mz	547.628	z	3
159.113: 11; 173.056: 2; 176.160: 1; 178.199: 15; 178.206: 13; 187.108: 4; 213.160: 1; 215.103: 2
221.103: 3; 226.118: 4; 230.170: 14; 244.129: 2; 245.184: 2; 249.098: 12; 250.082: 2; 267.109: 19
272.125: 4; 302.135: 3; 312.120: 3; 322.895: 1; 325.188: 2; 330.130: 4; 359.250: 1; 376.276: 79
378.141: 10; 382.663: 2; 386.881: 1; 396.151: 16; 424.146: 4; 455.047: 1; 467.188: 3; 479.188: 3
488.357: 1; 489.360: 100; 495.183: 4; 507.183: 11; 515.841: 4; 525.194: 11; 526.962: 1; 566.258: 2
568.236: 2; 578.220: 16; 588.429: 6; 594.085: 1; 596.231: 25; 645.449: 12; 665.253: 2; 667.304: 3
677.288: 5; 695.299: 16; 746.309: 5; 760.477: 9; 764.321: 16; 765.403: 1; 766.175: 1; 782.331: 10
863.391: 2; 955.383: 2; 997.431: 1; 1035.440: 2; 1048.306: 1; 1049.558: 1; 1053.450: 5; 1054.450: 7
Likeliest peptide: EHEEAVSVDGVLK(tmt)
Certainty: confident, 99%
Close rivals: n/a
Calculated monoisotopic mass: 1639.8620 Da
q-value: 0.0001
Protein: S-methyl-5'-thioadenosine phosphorylase (Mtap, Q9CQ65)
Protein positions: 226-238
Observed mass: 1639.862 Da
Order not fixed by the main ion series: E1-H2
Fragment matches:
376.276	y1
489.360	y2
245.184	y2^2+
588.429	y3
645.449	y4
760.477	y5
267.109	b2
396.151	b3
525.194	b4
596.231	b5
695.299	b6
782.331	b7
1053.450	b10
359.250	y1-NH3
249.098	b2-H2O
378.141	b3-H2O
507.183	b4-H2O
578.220	b5-H2O
677.288	b6-H2O
764.321	b7-H2O
382.663	b7-H2O^2+
863.391	b8-H2O
1035.440	b10-H2O
568.236	a5
667.304	a6
159.113	internal VS-CO
173.056	internal DG
187.108	internal VS
213.160	internal VL
215.103	internal VD
272.125	internal VDG
302.135	internal SVD
312.120	internal EEA-H2O
330.130	internal EEA
467.188	internal HEEA
230.170	intact tag

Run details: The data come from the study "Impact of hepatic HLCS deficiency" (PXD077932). Biological source: Mus musculus. The protein sample was treated with trypsin for digestion. How were the spectra acquired? On Orbitrap Fusion Lumos, using HCD.